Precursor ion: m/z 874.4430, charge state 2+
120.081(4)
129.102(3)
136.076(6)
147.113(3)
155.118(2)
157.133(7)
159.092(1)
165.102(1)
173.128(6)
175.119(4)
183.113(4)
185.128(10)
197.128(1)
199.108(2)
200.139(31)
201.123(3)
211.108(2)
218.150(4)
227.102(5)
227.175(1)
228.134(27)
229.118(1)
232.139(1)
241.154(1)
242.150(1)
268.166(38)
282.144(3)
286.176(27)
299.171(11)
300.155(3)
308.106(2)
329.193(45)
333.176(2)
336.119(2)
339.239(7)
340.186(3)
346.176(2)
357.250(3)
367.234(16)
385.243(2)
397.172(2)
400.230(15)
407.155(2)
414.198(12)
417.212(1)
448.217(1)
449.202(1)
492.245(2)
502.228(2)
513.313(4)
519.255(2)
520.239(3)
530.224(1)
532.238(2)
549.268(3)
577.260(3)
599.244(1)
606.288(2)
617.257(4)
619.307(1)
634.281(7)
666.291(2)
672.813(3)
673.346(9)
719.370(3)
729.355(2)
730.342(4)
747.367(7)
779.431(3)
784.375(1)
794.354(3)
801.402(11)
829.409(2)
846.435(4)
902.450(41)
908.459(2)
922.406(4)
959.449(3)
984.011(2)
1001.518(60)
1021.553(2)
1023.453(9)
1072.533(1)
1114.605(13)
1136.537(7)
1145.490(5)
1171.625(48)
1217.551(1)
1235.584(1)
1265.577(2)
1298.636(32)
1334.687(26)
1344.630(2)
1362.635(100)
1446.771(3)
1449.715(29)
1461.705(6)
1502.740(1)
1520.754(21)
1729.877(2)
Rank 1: NLADYGIVTQC[Carbamidomethyl]LAPGR
Chance of being right: 0.99
Monoisotopic mass: 1746.8723 Da; Precursor mass error: -0.5 ppm; Order taken from the database: N1-L2
Ion assignments: 136.076 imm Y, 157.133 int(LA-CO), 173.128 int(VT-CO), 175.119 y1, 183.113 int(VT-H2O), 185.128 int(LA), 200.139 a2, 201.123 int(VT), 211.108 b2-NH3, 228.134 b2, 232.139 y2, 282.144 b3-NH3, 299.171 b3, 300.155 int(LAD), 329.193 y3, 336.119 int(DYG), 397.172 b4-NH3, 400.230 y4, 407.155 int(ADYG), 414.198 b4, 449.202 int(DYGI), 513.313 y5, 549.268 a5, 577.260 b5, 606.288 a6, 617.257 b6-NH3, 634.281 b6, 673.346 y6, 719.370 a7, 729.355 b7-H2O, 730.342 b7-NH3, 747.367 b7, 784.375 y7-NH3, 801.402 y7, 829.409 b8-NH3, 846.435 b8, 902.450 y8, 1001.518 y9, 1114.605 y10, 1171.625 y11, 1217.551 b11-H2O, 1334.687 y12, 1449.715 y13, 1502.740 y14-H2O, 1520.754 y14

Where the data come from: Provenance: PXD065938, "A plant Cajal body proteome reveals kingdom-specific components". This one is from Nicotiana benthamiana. Sample conditions: material: leaf nuclear fractions and isolated Cajal bodies; extract: fluorescence-activated sorted nuclei and particles, crosslink reversed; method: label-free, Orbitrap Exploris 480, top20 HCD; pooled peak list. Protein digestion was performed with trypsin. Processing: isotope clusters collapsed and converted to charge 1; other peaks left as measured.